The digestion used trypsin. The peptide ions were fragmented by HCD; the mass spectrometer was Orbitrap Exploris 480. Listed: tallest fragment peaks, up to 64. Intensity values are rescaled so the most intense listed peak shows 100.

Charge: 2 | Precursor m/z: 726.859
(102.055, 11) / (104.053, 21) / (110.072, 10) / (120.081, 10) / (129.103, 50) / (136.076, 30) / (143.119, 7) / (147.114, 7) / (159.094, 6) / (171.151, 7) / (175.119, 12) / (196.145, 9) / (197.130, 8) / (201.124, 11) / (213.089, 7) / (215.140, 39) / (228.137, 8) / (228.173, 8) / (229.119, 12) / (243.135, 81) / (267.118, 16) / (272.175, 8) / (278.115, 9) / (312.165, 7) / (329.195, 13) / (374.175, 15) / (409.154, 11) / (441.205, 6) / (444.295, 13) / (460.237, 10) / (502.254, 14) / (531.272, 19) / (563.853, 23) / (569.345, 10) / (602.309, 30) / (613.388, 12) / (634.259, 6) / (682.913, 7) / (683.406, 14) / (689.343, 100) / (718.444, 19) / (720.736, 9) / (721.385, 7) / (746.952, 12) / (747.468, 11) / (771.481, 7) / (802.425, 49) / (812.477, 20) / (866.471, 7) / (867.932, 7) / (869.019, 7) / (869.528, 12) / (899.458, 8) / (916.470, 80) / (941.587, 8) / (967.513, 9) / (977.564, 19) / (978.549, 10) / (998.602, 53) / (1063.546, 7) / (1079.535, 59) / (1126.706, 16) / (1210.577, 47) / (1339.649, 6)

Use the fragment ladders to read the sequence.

The precursor has m/z 726.859 and charge 2+, which gives a neutral mass of 1451.703 Da.

In the y series, reading runs from the C-terminus and begins at water plus a proton (19.018):
y1 175.119: +156.101 = R
y2 272.175: +97.056 = P
y3 329.195: +57.020 = G
y4 460.237: +131.042 = M
y5 531.272: +71.035 = A
y6 602.309: +71.037 = A
y7 689.343: +87.034 = S
y8 802.425: +113.082 = L/I
y9 916.470: +114.045 = N
y10 1079.535: +163.065 = Y
y11 1210.577: +131.042 = M
Whole peptide (MH+) minus the last y ion: 242.13 = a gap that may be E + L/I, or K + N (this step gives no order)

In the b series, reading runs from the N-terminus and begins at a proton (1.007):
b2 243.135: +242.128 = a gap that may be E + L/I, or K + N (this step gives no order)
b3 374.175: +131.040 = M

Combined: <242.128>MYNLSAAMGPR. These steps give only the mass of each gap. Mass does not tell L from I, so L stands for either.

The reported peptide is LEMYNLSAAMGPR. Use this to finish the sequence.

242.128 Da is LE, whose residues add up to 242.127.
Total: 1451.690 Da calculated, 1451.703 Da from the precursor.

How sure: near certain
Marked peaks:
- 689.34: y7
- 243.14: b2
- 916.47: y9
- 1079.54: y10
- 802.43: y8
- 1210.58: y11
- 215.14: a2
- 136.08: Imm-Y
- 602.31: y6
- 104.05: Imm-M
- 531.27: y5
- 374.18: b3
- 329.20: y3
- 175.12: y1
- 409.15: internal-MYN
- 102.06: Imm-E
- 201.12: internal-LS
- 460.24: y4
- 278.12: internal-YN
- 228.14: internal-NL
- 272.18: y2
- 312.17: y3-17
- 634.26: b5-17
Likely interfering peptide: EVVKGGLLVDVGLR, charge 2, m/z 727.44; its peaks: b2 229.12, y4 444.30, y7 771.48, y9 941.59, y10 998.60, y11 1126.71